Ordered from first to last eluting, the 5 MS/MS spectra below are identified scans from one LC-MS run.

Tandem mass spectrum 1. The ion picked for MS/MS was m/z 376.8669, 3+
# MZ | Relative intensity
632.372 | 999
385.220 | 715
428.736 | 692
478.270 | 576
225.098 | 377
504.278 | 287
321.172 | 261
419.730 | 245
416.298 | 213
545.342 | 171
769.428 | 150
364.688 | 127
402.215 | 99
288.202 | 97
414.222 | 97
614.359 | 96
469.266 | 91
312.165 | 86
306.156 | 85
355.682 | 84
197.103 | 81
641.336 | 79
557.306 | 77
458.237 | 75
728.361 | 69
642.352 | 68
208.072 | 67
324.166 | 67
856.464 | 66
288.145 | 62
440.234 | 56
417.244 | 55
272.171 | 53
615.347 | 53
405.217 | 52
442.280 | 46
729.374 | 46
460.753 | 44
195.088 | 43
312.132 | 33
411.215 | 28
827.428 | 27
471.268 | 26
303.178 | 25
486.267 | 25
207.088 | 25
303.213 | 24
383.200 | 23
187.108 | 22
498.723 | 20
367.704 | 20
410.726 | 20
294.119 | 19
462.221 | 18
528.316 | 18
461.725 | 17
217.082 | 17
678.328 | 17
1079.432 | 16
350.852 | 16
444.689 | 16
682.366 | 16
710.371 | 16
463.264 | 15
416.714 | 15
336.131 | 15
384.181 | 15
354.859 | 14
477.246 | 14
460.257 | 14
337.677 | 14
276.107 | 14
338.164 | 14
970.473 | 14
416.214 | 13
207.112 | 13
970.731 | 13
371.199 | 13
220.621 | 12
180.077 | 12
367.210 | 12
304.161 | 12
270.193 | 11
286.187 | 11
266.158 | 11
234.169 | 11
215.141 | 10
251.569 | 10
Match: [Acetyl]-MVSHSELRK
Match probability: 0.99
Ions assigned: int. VS = 187.108 | int. SH-CO = 197.103 | int. SH-H2O = 207.088 | int. SE = 217.082 | int. SH = 225.098 | int. LR = 270.193 | y2-NH3 = 286.187 | int. SHS-H2O = 294.119 | y2 = 303.213 | int. VSH-H2O = 306.156 | int. SHS = 312.132 | int. VSH = 324.166 | y6^2 = 385.220 | y3 = 416.298 | y7-H2O^2 = 419.730 | y7^2 = 428.736 | y8-H2O^2 = 469.266 | y8^2 = 478.270 | int. SELR = 486.267 | y4-NH3 = 528.316 | y4 = 545.342 | y5-H2O = 614.359 | y5-NH3 = 615.347 | y5 = 632.372 | y6 = 769.428 | y7 = 856.464

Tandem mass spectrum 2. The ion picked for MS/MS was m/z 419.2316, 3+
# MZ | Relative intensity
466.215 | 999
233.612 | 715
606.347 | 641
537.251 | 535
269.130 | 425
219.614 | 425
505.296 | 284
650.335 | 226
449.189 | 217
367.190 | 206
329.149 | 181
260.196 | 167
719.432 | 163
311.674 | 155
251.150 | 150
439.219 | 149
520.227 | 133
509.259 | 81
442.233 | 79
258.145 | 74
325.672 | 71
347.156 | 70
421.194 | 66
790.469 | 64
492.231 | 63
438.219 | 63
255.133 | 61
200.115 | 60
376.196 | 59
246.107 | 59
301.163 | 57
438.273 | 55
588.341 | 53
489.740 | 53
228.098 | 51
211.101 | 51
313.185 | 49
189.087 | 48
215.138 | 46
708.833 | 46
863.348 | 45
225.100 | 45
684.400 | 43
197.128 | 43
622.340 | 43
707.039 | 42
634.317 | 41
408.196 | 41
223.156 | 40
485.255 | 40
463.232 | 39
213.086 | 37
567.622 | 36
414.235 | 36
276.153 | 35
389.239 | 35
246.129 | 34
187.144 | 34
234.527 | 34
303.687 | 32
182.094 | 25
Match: [Carbamyl]-REHALTSGTIK
Match probability: 0.99
Ions assigned: int. LT-CO = 187.144 | int. TS = 189.087 | int. LT-H2O = 197.128 | b1 = 200.115 | int. LT = 215.138 | b3-NH3^2 = 225.100 | int. TSG-H2O = 228.098 | b3^2 = 233.612 | int. TSG = 246.107 | y2 = 260.196 | b4^2 = 269.130 | a2 = 301.163 | b5^2 = 325.672 | int. TSGT = 347.156 | b6-H2O^2 = 367.190 | b6^2 = 376.196 | a3 = 438.219 | b8-H2O^2 = 439.219 | b3-NH3 = 449.189 | b3 = 466.215 | b9-H2O^2 = 489.740 | y5 = 505.296 | a4 = 509.259 | b4-NH3 = 520.227 | b4 = 537.251 | y6-H2O = 588.341 | y6 = 606.347 | a5 = 622.340 | b5 = 650.335 | y7 = 719.432 | y8 = 790.469

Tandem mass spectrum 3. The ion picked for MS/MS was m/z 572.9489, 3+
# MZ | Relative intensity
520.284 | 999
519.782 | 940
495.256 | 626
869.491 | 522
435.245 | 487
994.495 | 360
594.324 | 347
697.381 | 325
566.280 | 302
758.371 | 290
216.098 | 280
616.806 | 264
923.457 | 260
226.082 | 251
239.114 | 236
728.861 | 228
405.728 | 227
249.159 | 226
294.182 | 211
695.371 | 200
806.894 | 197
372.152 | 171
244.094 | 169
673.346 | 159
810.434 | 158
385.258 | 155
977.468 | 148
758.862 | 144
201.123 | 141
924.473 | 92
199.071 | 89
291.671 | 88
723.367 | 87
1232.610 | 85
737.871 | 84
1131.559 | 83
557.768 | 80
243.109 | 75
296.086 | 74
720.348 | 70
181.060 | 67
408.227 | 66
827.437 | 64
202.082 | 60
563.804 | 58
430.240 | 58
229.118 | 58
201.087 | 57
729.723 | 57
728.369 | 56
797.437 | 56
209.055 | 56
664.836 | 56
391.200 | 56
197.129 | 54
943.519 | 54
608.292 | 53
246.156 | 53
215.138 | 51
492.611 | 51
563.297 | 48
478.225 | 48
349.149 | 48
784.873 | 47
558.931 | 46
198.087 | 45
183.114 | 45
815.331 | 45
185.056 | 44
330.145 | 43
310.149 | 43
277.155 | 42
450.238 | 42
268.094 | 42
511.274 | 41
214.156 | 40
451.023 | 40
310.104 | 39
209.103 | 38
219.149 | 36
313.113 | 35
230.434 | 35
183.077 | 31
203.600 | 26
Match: NQQ[Deamidated]ITHANNTVSNFK
Match probability: 0.90
Ions assigned: b2-NH3 = 226.082 | b2 = 243.109 | y2-NH3 = 277.155 | y2 = 294.182 | int. THA = 310.149 | int. SNF = 349.149 | b3 = 372.152 | y3-NH3 = 391.200 | y3 = 408.227 | y4-NH3 = 478.225 | y4 = 495.256 | y10-NH3^2 = 557.768 | y10^2 = 566.280 | y5 = 594.324 | y11-NH3^2 = 608.292 | y11^2 = 616.806 | y12-NH3^2 = 664.836 | y12^2 = 673.346 | y6 = 695.371 | y13-H2O^2 = 728.861 | y13^2 = 737.871 | y8 = 923.457 | y9-NH3 = 977.468 | y9 = 994.495 | y10 = 1131.559 | y11 = 1232.610

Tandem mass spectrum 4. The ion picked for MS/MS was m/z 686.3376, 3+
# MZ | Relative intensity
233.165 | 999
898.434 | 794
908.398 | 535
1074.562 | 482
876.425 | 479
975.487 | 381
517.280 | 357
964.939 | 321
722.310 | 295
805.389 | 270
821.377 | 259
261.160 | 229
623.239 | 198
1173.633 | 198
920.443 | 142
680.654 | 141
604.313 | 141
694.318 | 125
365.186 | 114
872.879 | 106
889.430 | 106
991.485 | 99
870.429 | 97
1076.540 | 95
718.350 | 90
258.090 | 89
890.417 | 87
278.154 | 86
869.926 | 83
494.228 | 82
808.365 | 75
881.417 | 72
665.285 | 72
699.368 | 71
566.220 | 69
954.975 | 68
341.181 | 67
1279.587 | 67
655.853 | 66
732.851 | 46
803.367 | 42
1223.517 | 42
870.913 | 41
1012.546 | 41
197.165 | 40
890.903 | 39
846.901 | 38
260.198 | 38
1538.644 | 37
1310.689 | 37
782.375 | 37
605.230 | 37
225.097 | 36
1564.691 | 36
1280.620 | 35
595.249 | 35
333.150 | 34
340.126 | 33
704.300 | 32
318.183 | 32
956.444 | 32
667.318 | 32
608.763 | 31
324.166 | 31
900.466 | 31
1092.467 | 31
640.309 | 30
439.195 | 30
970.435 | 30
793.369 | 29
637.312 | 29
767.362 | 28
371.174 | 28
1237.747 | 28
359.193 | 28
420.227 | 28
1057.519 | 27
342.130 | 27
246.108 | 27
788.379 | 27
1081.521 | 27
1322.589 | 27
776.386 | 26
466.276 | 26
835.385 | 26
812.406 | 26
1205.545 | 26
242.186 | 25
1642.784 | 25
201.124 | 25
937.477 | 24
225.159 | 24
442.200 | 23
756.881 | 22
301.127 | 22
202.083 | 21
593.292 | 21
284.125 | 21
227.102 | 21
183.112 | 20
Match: FLGPEDSHVVVASNSPC[Carbamidomethyl]LK at M+1
Match probability: 0.90
Ions assigned: int. SN = 202.083 | int. SH = 225.097 | int. PE = 227.102 | a2 = 233.165 | y2-H2O = 242.186 | int. PC[Carbamidomethyl] = 258.090 | y2 = 260.198 | b2 = 261.160 | int. GPE = 284.125 | b3 = 318.183 | int. SHV = 324.166 | int. DSH = 340.126 | int. PED = 342.130 | int. PC[Carbamidomethyl]L = 371.174 | y3 = 420.227 | int. DSHV = 439.195 | b8^2 = 442.200 | y4 = 517.280 | int. PEDSH = 566.220 | y5 = 604.313 | y12^2 = 655.853 | int. PEDSHV = 665.285 | y13^2 = 699.368 | y6 = 718.350 | y14^2 = 756.881 | y7 = 805.389 | y15-H2O^2 = 812.406 | y16^2 = 869.926 | y16^2 isotope = 870.429 | y8 = 876.425 | y17-H2O^2 = 889.430 | b17-NH3^2 = 890.417 | y17^2 = 898.434 | y18^2 = 954.975 | y9 = 975.487 | y10 = 1074.562 | b10 = 1081.521 | y11 = 1173.633 | y12 = 1310.689

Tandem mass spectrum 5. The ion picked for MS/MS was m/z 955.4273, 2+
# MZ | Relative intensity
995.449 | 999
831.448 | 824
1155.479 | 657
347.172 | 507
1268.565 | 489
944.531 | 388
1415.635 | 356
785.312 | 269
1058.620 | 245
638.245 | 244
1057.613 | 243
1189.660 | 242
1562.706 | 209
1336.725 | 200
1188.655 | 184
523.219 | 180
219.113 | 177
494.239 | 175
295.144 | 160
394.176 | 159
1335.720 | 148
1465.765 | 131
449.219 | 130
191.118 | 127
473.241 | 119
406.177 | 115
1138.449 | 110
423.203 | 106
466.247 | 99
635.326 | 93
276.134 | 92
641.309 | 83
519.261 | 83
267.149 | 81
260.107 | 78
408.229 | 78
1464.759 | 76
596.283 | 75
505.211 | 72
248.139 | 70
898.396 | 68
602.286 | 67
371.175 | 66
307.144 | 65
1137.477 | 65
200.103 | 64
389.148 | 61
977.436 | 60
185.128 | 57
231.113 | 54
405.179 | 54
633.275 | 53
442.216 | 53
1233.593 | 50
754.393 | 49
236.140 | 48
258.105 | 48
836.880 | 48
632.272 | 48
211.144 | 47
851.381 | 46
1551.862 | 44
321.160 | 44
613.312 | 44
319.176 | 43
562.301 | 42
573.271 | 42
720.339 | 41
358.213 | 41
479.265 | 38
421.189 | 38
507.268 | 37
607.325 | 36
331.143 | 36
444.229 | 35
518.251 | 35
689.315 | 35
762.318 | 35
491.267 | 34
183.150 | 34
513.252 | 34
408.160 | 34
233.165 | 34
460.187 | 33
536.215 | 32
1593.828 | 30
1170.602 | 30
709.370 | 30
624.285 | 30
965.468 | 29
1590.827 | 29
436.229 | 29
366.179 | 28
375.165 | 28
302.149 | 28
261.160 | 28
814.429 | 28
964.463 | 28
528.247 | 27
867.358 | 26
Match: FAQFFLC[Carbamidomethyl]PLFDESC[Carbamidomethyl]K at M+1
Match probability: 0.90
Ions assigned: int. PL-CO = 183.150 | a2 = 191.118 | int. AQ = 200.103 | int. PL = 211.144 | b2 = 219.113 | int. FL-CO = 233.165 | int. QF-CO = 248.139 | int. FL = 261.160 | int. FF-CO = 267.149 | int. QF = 276.134 | int. FF = 295.144 | y2 = 307.144 | a3 = 319.176 | b3 = 347.172 | int. PLF = 358.213 | int. LC[Carbamidomethyl]P = 371.175 | y3 = 394.176 | int. FFL = 408.229 | int. FLC[Carbamidomethyl] = 421.189 | int. QFF = 423.203 | a4 = 466.247 | int. PLFD = 473.241 | b4 = 494.239 | y4-H2O = 505.211 | y4 = 523.219 | int. PLFDE = 602.286 | a5 = 613.312 | b5-NH3 = 624.285 | y5 = 638.245 | b5 = 641.309 | int. PLFDES = 689.315 | b6 = 754.393 | y6 = 785.312 | y13-H2O^2 = 836.880 | y7 = 898.396 | y8-H2O = 977.436 | y8 = 995.449 | y9-H2O = 1137.477 | y9-NH3 = 1138.449 | y9 = 1155.479 | y10 = 1268.565 | y11 = 1415.635 | y12 = 1562.706

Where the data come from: The sample is from Homo sapiens. Conditions of this sample: run type: fraction series; material: cell lysate tryptic digest; method: 2D SCX-RP UHPLC-MS/MS, short gradients; fraction: SCX 50 mM salt step. Proteins were proteolysed with trypsin. Fragmentation method: HCD.